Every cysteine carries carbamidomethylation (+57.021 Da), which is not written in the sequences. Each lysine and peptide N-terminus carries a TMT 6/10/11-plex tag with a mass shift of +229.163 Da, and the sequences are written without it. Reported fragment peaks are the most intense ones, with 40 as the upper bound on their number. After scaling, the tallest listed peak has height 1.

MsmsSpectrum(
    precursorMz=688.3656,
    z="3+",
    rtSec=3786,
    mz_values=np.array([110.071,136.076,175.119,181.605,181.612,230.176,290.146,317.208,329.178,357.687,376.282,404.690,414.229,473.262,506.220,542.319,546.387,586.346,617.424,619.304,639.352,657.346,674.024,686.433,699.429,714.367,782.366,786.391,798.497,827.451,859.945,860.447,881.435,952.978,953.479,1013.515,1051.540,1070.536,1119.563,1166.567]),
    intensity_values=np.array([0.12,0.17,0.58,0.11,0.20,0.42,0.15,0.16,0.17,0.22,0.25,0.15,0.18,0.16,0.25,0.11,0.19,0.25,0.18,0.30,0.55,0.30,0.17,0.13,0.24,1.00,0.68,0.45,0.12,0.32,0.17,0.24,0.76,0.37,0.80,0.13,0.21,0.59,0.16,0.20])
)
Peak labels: {"714.37": "b5+", "881.44": "y7+", "782.37": "y6+", "175.12": "y1+", "827.45": "b6+", "657.35": "b4+", "619.30": "y5+", "506.22": "y4+", "1051.54": "y9+", "136.08": "imm Y", "290.15": "y2+", "542.32": "b3+"}
Top candidate: SPQDGLANGIVYISEDR
Confidence: near certain
Matched intensity: 41% | Cleavages seen: 11 of 16 | Stretches of unproven order: S1-Q3, A7-N8, G9-I10, S14-E15

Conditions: Biological source: Escherichia coli. The study tests how a high-abundance recombinant protein (BSA) interferes with quantification of E. coli host cell proteins in TMT-multiplexed carrier-proteome experiments. It compares MS2 and MS3 (SPS with real-time search) acquisition methods and introduces an interference detection channel to flag co-isolation and co-fragmentation. Protease used: trypsin. Instrument: Orbitrap Fusion, HCD.